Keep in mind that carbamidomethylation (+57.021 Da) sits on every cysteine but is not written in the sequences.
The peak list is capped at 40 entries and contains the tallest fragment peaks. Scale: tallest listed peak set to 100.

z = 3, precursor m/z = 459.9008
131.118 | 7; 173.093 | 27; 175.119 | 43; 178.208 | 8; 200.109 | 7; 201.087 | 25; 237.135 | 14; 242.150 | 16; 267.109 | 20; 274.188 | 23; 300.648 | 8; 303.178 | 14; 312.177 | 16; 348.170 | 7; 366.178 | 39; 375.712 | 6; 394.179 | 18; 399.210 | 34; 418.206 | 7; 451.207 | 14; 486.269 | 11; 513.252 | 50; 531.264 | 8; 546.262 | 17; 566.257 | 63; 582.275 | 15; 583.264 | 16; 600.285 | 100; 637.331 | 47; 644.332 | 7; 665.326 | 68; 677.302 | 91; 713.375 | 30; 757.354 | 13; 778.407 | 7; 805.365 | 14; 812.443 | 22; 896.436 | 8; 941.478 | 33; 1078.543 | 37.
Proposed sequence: AEVHEVLSNSHR
Assignment confidence: 99%
Other contenders: n/a
Elemental formula: C57H92N20O20
Precursor error: +0.6 ppm
Bonds covered: 10 of 11
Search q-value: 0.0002
Source protein: Plexin domain-containing protein 2 (LOC113503654, A0A7E5WMB2)
Location: 189-200
Neutral mass: 1376.681 Da
Peaks accounted for: 173.093 is a2+ | 175.119 is y1+ | 200.109 is y3++ | 201.087 is b2+ | 237.135 is int(VH) | 267.109 is int(HE) | 300.648 is y5++ | 312.177 is y2+ | 366.178 is int(EVH) | 399.210 is y3+ | 513.252 is y4+ | 531.264 is y9-NH3++ | 566.257 is b5+ | 582.275 is y5-H2O+ | 583.264 is y5-NH3+ | 600.285 is y5+ | 637.331 is a6+ | 665.326 is b6+ | 713.375 is y6+ | 778.407 is b7+ | 812.443 is y7+ | 941.478 is y8+ | 1078.543 is y9+

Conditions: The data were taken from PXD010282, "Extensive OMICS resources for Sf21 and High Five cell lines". The study's record names Spodoptera frugiperda and Trichoplusia ni. The sample: strain: High Five; material: cells; extract: tryptic peptides, high pH reversed-phase prefractionated; method: MaxQuant Andromeda peak list, HCD FTMS. Proteins were digested with trypsin. Fragment m/z values are singly charged equivalents where a charge could be assigned, and as recorded otherwise.